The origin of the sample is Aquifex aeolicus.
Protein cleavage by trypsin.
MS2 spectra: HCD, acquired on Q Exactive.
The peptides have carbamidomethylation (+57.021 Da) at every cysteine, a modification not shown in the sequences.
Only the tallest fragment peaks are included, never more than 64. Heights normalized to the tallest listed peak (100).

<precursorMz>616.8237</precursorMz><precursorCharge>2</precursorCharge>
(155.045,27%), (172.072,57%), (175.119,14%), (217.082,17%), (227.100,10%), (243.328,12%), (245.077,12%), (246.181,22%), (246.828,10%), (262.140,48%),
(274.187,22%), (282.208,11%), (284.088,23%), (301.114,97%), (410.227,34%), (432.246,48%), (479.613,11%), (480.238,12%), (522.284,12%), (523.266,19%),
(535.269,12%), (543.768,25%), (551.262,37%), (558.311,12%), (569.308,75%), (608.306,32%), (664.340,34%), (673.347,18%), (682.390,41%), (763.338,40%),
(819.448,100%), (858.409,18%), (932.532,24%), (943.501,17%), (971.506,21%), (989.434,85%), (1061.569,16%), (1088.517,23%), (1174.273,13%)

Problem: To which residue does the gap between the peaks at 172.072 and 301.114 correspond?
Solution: For a gap of 129.042, the match is glutamate (E), with residue mass 129.043.

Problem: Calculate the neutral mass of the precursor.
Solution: 1231.633 Da, i.e. (m/z − 1.00728) × 2.

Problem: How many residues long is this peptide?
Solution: Number of residues: 11.

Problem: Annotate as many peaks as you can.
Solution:
| m/z | ion |
|---|---|
| 262.140 | y2 |
| 432.246 | y4 |
| 569.308 | y5 |
| 682.390 | y6 |
| 819.448 | y7 |
| 410.227 | y7 2+ |
| 932.532 | y8 |
| 1061.569 | y9 |
| 172.072 | b2 |
| 301.114 | b3 |
| 551.262 | b5 |
| 664.340 | b6 |
| 971.506 | b9 |
| 543.768 | b10 2+ |
| 522.284 | y9-H2O 2+ |
| 155.045 | b2-NH3 |
| 284.088 | b3-NH3 |
| 523.266 | a5 |
| 608.306 | p-NH3 2+ |

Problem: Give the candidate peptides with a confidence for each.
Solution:
#1 GNEIHIHGIDK (firm)

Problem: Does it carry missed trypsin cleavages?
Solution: No site was missed.

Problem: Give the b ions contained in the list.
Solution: b2, b3, b5, b6, b9 and b10.

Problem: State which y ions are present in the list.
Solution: y2, y4, y5, y6, y7, y8 and y9.

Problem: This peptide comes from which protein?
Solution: Large ribosomal subunit protein uL6 (rplF, O67565), residues 131 to 141.